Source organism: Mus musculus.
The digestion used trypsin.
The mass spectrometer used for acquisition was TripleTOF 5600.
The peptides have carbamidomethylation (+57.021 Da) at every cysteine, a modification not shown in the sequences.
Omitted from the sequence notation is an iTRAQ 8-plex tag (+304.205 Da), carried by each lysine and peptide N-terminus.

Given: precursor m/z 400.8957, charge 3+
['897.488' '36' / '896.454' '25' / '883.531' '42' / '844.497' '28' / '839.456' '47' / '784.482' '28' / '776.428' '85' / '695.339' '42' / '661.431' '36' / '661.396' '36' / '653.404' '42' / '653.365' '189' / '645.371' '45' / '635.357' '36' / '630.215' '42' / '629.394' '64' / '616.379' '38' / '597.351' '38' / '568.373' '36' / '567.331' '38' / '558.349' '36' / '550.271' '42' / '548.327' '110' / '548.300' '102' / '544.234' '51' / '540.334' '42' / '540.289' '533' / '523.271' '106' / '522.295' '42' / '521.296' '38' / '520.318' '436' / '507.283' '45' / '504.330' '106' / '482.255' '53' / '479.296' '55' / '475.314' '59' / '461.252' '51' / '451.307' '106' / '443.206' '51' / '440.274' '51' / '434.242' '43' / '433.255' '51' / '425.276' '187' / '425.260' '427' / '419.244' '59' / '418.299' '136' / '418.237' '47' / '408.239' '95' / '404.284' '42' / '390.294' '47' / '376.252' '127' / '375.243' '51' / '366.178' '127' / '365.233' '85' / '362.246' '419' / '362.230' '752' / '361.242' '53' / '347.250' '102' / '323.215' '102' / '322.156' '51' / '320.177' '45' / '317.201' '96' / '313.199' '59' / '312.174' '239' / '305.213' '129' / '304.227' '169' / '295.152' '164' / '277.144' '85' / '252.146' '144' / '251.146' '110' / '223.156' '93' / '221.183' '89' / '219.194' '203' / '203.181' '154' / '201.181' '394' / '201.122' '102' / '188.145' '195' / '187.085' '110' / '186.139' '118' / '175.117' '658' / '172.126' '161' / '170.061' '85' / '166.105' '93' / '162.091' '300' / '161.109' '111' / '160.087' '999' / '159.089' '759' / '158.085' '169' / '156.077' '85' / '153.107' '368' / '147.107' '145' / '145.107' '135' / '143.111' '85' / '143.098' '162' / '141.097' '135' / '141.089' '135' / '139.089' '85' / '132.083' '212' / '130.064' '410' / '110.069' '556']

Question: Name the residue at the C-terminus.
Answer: R (arginine).

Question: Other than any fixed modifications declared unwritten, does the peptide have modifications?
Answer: No, none to report.

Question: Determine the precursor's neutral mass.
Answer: The expression (m/z − 1.00728) × 3 evaluates to 1199.665 Da.

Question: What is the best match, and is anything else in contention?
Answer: GWIDLHR
Chance of being right: 0.99

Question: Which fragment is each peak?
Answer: immonium H = 110.069 | immonium W = 159.089 | y1 = 175.117 | y2-NH3 = 295.152 | intact tag = 305.213 | y2 = 312.174 | b1 = 362.230 | int. DLH = 366.178 | y3-NH3 = 408.239 | y3 = 425.260 | a2 = 520.318 | y4-NH3 = 523.271 | y4 = 540.289 | b2 = 548.300 | y5-H2O = 635.357 | y5 = 653.365 | b3 = 661.396 | b4 = 776.428 | y6 = 839.456

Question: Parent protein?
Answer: Core-binding factor subunit beta (Cbfb, Q08024), residues 112 to 118.

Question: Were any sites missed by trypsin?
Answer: Missed sites: 0.

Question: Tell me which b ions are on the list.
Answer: b1, b2, b3 and b4.